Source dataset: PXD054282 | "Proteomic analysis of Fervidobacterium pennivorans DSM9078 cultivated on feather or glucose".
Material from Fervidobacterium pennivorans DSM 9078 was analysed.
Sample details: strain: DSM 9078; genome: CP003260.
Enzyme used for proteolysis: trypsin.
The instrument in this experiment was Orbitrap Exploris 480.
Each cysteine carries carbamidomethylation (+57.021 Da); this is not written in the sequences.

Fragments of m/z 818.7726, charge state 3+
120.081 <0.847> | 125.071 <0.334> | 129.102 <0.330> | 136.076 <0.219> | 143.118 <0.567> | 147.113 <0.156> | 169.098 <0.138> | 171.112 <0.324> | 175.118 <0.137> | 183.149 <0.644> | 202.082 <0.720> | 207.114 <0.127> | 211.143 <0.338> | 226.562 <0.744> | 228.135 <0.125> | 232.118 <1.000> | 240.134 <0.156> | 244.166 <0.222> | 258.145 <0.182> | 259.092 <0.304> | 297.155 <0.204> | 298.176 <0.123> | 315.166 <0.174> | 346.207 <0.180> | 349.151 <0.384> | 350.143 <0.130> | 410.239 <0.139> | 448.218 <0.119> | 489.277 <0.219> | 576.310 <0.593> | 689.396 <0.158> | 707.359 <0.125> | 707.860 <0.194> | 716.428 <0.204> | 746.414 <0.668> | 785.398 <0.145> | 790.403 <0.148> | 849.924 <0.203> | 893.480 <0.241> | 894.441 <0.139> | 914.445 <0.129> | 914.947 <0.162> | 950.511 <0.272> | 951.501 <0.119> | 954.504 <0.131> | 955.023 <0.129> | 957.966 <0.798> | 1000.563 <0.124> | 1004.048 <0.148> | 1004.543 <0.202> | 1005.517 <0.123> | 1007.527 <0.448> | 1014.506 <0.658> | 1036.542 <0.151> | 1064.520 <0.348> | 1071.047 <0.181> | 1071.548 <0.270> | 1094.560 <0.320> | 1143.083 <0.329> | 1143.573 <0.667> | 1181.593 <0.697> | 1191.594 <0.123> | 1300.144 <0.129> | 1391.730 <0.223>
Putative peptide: SNFVVTVEDHNVLNGLGSLIAQK (fairly high, 90%)
Mods: none
Precursor error: +1.8 ppm
Intensity explained: 20%
Bonds covered: 8 of 22
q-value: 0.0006
Organism: Fervidobacterium pennivorans
Precursor neutral mass: 2453.296 Da
Peak assignments:
120.08: immonium F
129.10: y1-H2O+
147.11: y1+
202.08: b2+
258.15: y2-NH3+
346.21: y3+
349.15: b3+
448.22: b4+
716.43: y7+
954.50: y18++
1000.56: y10+
1004.05: y19++
1004.54: y19++ isotope